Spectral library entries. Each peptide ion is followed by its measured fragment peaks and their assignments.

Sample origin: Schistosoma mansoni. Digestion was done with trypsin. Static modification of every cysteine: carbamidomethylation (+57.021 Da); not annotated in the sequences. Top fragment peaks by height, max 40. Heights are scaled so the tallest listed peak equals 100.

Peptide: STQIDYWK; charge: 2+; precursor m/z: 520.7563
72.081[25]
74.061[33] = immonium T
84.045[54] = immonium Q-NH3
84.081[56] = immonium K-NH3
86.097[70] = immonium L/I
98.061[32]
101.071[100] = immonium Q
110.071[14]
116.071[92]
129.102[40] = y1-H2O
130.086[32] = y1-NH3
136.076[74] = immonium Y
143.082[74]
147.113[47] = y1
159.092[76] = immonium W
161.092[86] = a2
165.069[31]
171.076[59] = b2-H2O
189.087[42] = b2
197.128[29]
212.103[19]
237.155[19]
259.075[16]
276.101[64]
299.061[14]
299.135[25] = b3-H2O
325.187[14]
333.192[75] = y2
340.150[21]
357.177[15] = QID internal
389.185[56]
392.181[16] = IDY internal
397.111[16]
496.256[63] = y3
502.232[15]
611.282[77] = y4
724.365[93] = y5
834.415[18] = y6-H2O
835.399[58] = y6-NH3
852.420[24] = y6
How sure: near certain

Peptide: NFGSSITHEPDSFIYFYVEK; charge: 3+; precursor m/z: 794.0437
172.076[9]
175.087[18]
199.181[5]
217.097[25]
229.118[5] = VE internal
234.123[100] = a2
239.114[16] = TH internal
240.134[7]
245.092[8] = b2-NH3
249.160[5]
258.145[16] = y2-H2O
262.119[27] = b2
267.109[10] = HE internal
276.156[18] = y2
283.144[11] = YF-CO internal
311.139[17] = YF internal
319.142[5] = b3
368.156[13] = THE internal
375.224[24] = y3
393.061[11]
474.203[13] = YFY internal
538.287[28] = y4
583.283[6]
684.335[6]
685.354[27] = y5
694.316[7]
712.326[28]
723.333[8] = PDSFIY internal
848.418[64] = y6
870.397[5]
961.497[15] = y7
1140.493[5]
1158.501[7]
1195.601[11] = y9
1407.680[90] = y11
1434.652[9]
1536.716[5] = y12
1572.099[6]
1572.347[21]
1586.882[26]
How sure: near certain

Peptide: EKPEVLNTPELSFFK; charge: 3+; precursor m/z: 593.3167
129.102[61] = y1-H2O
130.086[9] = y1-NH3
136.076[12]
147.113[15] = y1
175.119[7]
199.107[25] = TP internal
201.123[6] = LS internal
222.124[7]
227.102[77] = PE internal
239.094[18]
240.134[24] = b2-H2O
258.144[9] = b2
285.009[43]
294.180[26] = y2
299.061[20]
326.171[52] = PEV internal
330.182[6]
340.186[16] = b6-NH3(2+)
344.976[6]
355.069[59]
357.213[7]
411.261[7]
418.994[8]
427.219[8] = PELS internal
439.256[14] = PEVL internal
441.252[17] = y3
443.191[7]
528.281[36] = y4
546.291[8]
553.297[8] = PEVLN internal
565.299[20] = b5-H2O
583.308[11] = b5
641.365[29] = y5
678.379[8] = b6-H2O
742.374[6]
752.399[9] = y6-H2O
770.406[30] = y6
867.462[100] = y7
1064.538[8] = y9-H2O
1065.541[10] = y9-H2O+i
How sure: near certain